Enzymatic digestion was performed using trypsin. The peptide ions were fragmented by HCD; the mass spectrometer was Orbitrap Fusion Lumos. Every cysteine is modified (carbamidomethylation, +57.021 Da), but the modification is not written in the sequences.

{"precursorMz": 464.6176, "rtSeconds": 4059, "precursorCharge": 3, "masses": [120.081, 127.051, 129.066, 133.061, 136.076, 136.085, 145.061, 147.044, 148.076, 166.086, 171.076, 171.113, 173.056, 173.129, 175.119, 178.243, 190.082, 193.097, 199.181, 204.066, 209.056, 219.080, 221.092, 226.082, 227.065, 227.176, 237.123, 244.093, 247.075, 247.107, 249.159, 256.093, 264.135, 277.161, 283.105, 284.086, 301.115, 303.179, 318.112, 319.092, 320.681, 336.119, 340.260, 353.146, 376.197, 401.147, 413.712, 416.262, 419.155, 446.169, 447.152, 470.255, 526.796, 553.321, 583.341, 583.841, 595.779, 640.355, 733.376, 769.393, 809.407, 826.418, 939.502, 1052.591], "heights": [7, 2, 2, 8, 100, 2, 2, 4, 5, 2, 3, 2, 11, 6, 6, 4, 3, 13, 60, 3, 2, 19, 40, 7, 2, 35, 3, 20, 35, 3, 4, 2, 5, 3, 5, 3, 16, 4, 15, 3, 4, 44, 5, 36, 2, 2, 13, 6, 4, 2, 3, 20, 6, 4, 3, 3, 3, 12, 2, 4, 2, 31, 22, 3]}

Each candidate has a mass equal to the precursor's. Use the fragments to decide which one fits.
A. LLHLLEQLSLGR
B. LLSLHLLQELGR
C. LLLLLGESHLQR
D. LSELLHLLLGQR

Answer: C

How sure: very high
Matched peaks: 175.119 -> y1; 303.179 -> y2; 416.262 -> y3; 553.321 -> y4; 277.161 -> y4++; 640.355 -> y5; 320.681 -> y5++; 769.393 -> y6; 826.418 -> y7; 413.712 -> y7++; 939.502 -> y8; 470.255 -> y8++; 1052.591 -> y9; 526.796 -> y9++; 583.341 -> y10++; 227.176 -> b2; 340.260 -> b3; 376.197 -> y6-H2O++; 199.181 -> a2; 583.841 -> y10++ M+1